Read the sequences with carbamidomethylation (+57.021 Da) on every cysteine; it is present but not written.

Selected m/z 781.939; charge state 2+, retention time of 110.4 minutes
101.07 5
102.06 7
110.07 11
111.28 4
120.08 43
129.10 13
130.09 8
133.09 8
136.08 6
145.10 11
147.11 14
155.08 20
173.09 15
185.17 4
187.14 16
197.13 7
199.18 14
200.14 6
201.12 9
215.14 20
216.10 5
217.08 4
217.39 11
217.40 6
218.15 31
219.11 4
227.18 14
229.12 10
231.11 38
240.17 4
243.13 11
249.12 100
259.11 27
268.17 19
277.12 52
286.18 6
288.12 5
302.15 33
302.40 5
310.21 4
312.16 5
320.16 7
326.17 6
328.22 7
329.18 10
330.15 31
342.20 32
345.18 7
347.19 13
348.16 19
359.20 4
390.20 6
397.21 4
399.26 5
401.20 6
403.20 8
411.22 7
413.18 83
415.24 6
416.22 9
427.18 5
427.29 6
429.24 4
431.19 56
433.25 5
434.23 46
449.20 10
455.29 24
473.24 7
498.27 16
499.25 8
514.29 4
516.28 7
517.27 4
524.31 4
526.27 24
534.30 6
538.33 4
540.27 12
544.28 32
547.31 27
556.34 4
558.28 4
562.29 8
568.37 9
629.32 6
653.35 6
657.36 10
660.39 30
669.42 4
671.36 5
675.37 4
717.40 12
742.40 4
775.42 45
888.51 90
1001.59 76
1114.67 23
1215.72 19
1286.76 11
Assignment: EFATLIIDILSEAK (confidence 0.99)
Modified residues: none
Theoretical neutral mass: 1561.8603 Da
Intensity explained: 72%
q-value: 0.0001
Organism: Homo sapiens
Order not shown by the fragments: E1-F2
Marked peaks: 102.06 [a1], 120.08 [F immonium], 129.10 [y1-H2O], 130.09 [y1-NH3], 145.10 [internal AT-CO], 147.11 [y1], 155.08 [internal AT-H2O], 173.09 [internal AT], 187.14 [internal TL-CO], 197.13 [internal TL-H2O], 199.18 [internal LI-CO], 200.14 [y2-H2O], 201.12 [y2-NH3], 215.14 [internal TL], 217.08 [internal SE], 218.15 [y2], 219.11 [internal FA], 227.18 [internal LI], 229.12 [internal ID], 249.12 [a2], 259.11 [b2-H2O], 268.17 [internal ATL-H2O], 277.12 [b2], 286.18 [internal ATL], 288.12 [internal SEA], 310.21 [internal TLI-H2O], 320.16 [a3], 328.22 [internal TLI], 329.18 [y3-H2O], 330.15 [b3-H2O], 342.20 [internal IID], 347.19 [y3], 348.16 [b3], 399.26 [internal ATLI], 401.20 [internal LSEA], 416.22 [y4-H2O], 429.24 [internal DILS], 431.19 [b4-H2O], 433.25 [internal FATL], 434.23 [y4], 449.20 [b4], 455.29 [internal LIID], 534.30 [a5], 544.28 [b5-H2O], 547.31 [y5], 562.29 [b5], 657.36 [b6-H2O], 660.39 [y6], 675.37 [b6], 775.42 [y7], 888.51 [y8], 1001.59 [y9], 1114.67 [y10], 1215.72 [y11], 1286.76 [y12]

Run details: The sample was prepared from Homo sapiens. Conditions of this sample: strain: U2OS; material: cells; treatment: MG132 (proteasome inhibitor); dose: 10 µM; time: 4 h; medium: DMEM with 10% fetal bovine serum; extract: diGly (K-ε-GG) antibody enrichment; fraction: pool P1. Enzyme used for proteolysis: trypsin. Note that the data were acquired on Q Exactive with HCD fragmentation.